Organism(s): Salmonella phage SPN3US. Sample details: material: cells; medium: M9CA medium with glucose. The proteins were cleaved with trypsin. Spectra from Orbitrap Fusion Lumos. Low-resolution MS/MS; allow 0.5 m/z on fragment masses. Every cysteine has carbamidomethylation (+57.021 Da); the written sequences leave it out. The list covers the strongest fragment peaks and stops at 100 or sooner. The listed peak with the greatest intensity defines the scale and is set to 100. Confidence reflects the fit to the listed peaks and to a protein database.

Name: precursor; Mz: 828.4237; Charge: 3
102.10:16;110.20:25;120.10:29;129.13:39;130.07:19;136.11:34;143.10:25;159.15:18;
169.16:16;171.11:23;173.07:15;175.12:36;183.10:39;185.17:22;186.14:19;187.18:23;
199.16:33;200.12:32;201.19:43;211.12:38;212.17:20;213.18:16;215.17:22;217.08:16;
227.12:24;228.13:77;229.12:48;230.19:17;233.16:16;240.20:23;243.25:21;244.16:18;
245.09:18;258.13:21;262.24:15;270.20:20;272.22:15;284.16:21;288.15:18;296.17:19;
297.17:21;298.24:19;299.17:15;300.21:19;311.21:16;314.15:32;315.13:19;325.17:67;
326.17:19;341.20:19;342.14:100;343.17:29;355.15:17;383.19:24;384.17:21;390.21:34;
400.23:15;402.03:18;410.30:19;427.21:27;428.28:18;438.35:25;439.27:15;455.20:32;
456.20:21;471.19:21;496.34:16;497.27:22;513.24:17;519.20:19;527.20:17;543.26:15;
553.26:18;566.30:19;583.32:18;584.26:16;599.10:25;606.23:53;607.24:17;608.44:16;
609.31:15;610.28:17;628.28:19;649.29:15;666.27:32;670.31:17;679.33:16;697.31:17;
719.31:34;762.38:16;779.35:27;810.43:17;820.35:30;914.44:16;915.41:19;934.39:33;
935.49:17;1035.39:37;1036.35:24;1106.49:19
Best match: INNLPLNPMIEQATNTLSESQR, confident
Molecular formula: C104H175N31O37S | Theoretical neutral mass: 2482.2486 Da | Precursor mass error: +0.3 ppm | Explained intensity: 28% | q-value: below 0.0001
Peak annotations: 342.14 b(3) | 228.13 b(2) | 606.23 y(5) | 1035.39 y(9) | 175.12 y(1) | 719.31 y(6) | 390.21 y(3) | 934.39 y(8) | 314.15 a(3) | 455.20 b(4) | 820.35 y(7) | 427.21 a(4) | 779.35 b(7) | 1036.35 y(9) isotope | 519.20 y(4) | 1106.49 y(10) | 607.24 y(5) isotope | 935.49 y(8) isotope | 762.38 b(7)-NH3